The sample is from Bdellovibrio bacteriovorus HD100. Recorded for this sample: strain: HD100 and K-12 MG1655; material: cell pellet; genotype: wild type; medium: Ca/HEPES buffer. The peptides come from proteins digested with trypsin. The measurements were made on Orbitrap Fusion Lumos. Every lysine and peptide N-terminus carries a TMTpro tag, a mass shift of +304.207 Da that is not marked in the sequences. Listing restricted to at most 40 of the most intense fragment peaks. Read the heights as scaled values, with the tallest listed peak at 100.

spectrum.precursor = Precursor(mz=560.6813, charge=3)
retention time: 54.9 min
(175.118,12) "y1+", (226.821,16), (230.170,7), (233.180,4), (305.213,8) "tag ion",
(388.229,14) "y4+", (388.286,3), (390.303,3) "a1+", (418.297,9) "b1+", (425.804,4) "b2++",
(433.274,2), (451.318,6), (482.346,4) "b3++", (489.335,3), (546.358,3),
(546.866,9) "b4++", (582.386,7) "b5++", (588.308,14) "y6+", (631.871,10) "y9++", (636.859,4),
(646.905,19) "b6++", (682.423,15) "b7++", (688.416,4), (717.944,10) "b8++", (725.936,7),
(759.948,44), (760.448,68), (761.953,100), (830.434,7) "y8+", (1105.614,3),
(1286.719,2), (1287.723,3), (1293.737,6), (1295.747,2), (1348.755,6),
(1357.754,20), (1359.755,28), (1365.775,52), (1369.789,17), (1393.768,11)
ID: IKLEAEAAAR (almost certain, 99%)
Formula: C62[13C]14H132N16[15N]4O21
Explained intensity: 26%
Backbone bonds with an ion: 9 of 9
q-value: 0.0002
Organism: Bdellovibrio bacteriovorus
Precursor neutral mass: 1679.022 Da
Order not fixed by the main ion series: none